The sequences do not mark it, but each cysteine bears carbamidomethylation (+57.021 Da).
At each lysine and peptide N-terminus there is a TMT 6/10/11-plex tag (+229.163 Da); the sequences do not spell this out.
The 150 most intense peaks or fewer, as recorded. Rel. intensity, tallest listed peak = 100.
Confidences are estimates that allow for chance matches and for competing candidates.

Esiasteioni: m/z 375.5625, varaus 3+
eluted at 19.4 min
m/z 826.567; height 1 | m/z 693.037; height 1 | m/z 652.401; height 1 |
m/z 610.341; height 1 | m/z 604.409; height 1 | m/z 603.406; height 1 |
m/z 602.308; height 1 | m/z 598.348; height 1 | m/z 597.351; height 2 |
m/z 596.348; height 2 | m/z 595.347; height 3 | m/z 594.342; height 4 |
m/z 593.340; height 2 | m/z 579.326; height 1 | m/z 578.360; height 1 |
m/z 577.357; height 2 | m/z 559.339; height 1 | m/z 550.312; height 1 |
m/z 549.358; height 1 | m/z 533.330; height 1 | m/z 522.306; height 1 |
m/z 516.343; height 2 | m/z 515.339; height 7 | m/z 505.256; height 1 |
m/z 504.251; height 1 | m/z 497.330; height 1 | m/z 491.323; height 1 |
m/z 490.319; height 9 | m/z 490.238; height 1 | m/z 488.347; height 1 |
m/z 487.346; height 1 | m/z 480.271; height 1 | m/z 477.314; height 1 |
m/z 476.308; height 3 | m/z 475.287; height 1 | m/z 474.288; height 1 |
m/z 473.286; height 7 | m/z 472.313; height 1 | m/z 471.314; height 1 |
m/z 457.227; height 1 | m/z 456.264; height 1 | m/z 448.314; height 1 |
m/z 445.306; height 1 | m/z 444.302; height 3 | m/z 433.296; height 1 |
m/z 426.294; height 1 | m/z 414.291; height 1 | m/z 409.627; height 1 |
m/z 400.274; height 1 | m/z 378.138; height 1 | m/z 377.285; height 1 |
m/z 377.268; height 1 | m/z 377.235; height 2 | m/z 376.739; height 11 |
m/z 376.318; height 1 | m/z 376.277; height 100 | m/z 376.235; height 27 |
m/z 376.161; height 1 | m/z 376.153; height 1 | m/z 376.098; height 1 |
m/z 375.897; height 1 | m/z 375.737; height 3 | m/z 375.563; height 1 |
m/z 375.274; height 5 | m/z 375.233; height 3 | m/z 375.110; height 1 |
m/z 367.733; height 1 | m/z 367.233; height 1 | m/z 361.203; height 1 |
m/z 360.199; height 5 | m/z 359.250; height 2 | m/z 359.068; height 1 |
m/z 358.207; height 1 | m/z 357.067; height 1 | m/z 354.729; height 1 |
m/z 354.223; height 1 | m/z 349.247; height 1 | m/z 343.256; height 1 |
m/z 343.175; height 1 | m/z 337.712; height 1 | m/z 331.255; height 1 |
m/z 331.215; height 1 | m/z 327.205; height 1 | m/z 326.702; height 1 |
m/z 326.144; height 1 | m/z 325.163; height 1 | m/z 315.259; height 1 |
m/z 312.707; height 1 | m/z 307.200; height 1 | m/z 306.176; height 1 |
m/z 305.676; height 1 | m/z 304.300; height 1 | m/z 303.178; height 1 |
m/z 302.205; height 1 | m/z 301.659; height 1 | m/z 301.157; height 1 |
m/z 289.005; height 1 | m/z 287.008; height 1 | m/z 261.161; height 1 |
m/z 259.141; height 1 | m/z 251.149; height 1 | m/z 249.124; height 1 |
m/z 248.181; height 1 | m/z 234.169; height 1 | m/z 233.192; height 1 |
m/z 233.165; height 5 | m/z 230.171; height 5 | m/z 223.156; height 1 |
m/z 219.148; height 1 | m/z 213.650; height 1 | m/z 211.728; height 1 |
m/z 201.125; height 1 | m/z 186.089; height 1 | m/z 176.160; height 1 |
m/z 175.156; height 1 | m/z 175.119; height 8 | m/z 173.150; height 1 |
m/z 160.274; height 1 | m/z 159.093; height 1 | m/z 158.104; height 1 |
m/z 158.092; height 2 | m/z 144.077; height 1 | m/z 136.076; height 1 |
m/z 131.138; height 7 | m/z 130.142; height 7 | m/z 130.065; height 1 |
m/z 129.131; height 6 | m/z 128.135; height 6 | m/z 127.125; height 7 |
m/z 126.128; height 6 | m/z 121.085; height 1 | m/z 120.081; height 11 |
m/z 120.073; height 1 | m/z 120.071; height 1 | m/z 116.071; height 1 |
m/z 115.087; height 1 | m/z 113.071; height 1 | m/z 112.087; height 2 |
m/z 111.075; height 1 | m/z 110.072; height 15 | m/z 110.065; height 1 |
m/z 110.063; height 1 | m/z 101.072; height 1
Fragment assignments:
y1 +R	175.119
y2 +Q	303.178
y3 +G	360.199
y4 +L	473.286
y5 +H	610.341
y5++	305.676
b1 +L	343.256
b2 +T	444.302
b3 +A	515.339
b4 +H	652.401
b4++	326.702
y1-NH3	158.092
y3-NH3	343.175
y4-NH3	456.264
b2-H2O	426.294
b3-H2O	497.330
a1	315.259
a3	487.346
p+++	375.563
int. GQ	186.089
int. HL-CO	223.156
int. HL	251.149
immonium Q	101.072
immonium H	110.072
immonium R-NH3	112.087
tag ion	230.171
reporter	126.128
reporter	127.125
reporter	128.135
reporter	129.131
reporter	130.142
reporter	131.138
immonium H 13C	111.075
y5++ 13C	306.176
b4++ 13C	327.205
y3 13C	361.203
p+++ 13C	375.897
b2 13C	445.306
y4 13C	474.288
y4 13C2	475.287
a3 13C	488.347
b3 13C	516.343
Ranked matches: {"LTAHLGQR": "99%"}
PTMs: only the fixed ones | Molecular formula: C46[13C]4H86N15[15N]O13 | Calculated mass: 1123.6665 Da | Mass error: -0.7 ppm | Matched intensity: 32% | Backbone bonds with an ion: 7 of 7 | Source protein: TBC1 domain family member 2A (Tbc1d2, B5DFA1) | Location: 770-777 | Protein's organism: Rattus norvegicus | Precursor neutral mass: 1123.666 Da | Order not shown by the fragments: none

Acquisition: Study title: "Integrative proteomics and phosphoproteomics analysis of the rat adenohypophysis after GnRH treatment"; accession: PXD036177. The sample originates from Rattus norvegicus. Sample details: material: adenohypophysis; multiplexed conditions: negative control and GnRH (gonadorelin) treated. Proteins were subjected to digestion with trypsin. Fragmentation by HCD; spectra measured on Q Exactive HF.